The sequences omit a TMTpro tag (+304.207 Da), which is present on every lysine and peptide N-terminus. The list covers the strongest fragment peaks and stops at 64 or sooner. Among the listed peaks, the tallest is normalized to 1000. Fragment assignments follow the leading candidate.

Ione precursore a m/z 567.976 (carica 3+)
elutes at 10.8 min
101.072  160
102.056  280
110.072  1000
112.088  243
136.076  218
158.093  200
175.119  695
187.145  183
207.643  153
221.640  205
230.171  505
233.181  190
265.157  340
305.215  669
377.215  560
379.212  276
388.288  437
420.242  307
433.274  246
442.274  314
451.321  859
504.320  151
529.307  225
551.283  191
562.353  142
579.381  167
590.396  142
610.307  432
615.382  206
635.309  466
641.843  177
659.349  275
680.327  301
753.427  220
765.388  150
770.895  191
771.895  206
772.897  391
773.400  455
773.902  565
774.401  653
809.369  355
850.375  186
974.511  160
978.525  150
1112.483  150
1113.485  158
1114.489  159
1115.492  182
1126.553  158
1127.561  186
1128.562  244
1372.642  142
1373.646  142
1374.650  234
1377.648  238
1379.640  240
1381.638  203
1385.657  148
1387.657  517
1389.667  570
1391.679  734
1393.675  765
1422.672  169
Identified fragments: y1 (451.321), intact tag (305.215), b4 (809.369), b1 (420.242), b3 (680.327), imm(E) (102.056), imm(R-17) (112.088), b2 (551.283), y8^2 (641.843), imm(Q) (101.072), y2-17 (590.396)
Putative IDs: {"DMEEASQRK": "85%"}
PTMs: only the fixed ones
Molecular formula: C58[13C]14H122N16[15N]4O24S
Theoretical neutral mass: 1700.9013 Da
Intensity explained: 18%
Bond coverage: 5 of 8
Protein match: Cyclin-dependent kinase inhibitor 1B (Cdkn1b, P46414)
Organism: Mus musculus
Measured neutral mass: 1700.906 Da
Order not shown by the fragments: A5-R8

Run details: The sample under study is from Mus musculus. Experimental condition: run type: fraction series; material: liver; fraction: 22. For digestion, trypsin was used. Spectra were acquired by HCD fragmentation; the instrument was Orbitrap Exploris 480.